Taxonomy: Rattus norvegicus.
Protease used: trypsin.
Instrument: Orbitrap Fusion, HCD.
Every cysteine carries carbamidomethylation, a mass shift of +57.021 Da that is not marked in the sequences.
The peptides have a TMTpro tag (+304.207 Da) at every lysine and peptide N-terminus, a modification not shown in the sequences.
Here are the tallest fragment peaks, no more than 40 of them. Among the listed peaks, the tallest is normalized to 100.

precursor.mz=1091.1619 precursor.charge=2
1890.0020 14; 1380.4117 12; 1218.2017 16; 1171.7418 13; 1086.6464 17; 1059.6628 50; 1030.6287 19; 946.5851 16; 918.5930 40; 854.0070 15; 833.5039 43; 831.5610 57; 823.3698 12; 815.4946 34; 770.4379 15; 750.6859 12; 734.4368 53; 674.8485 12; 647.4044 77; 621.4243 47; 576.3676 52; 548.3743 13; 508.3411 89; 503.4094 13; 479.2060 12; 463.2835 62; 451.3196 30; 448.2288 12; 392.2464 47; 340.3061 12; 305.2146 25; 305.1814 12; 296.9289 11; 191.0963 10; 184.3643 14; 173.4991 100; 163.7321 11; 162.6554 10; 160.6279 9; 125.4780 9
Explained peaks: 305.2146 -> cleaved tag, 392.2464 -> b1, 451.3196 -> y1, 463.2835 -> b2, 508.3411 -> y2, 548.3743 -> a3, 576.3676 -> b3, 621.4243 -> y3, 647.4044 -> b4, 734.4368 -> b5, 815.4946 -> b6-H2O, 831.5610 -> y5, 833.5039 -> b6, 918.5930 -> y6, 946.5851 -> b7, 1086.6464 -> b9-CH4SO, 1171.7418 -> y9-CH4SO
Putative IDs: {"SALASVIM(ox)GLSPILGK": 0.99}
Modified residues: oxidation on M8
Elemental formula: C86[13C]14H175N19[15N]4O27S
Monoisotopic mass: 2180.3100 Da
Precursor error: -0.3 ppm
Cleavages seen: 12 of 15
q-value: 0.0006
Protein match: Protein phosphatase 2 scaffold subunit A alpha (Ppp2r1a, A0ABK0M661)
Residues: 343-358
Organism: Rattus norvegicus
Order not shown by the fragments: M8-L10, P12-I13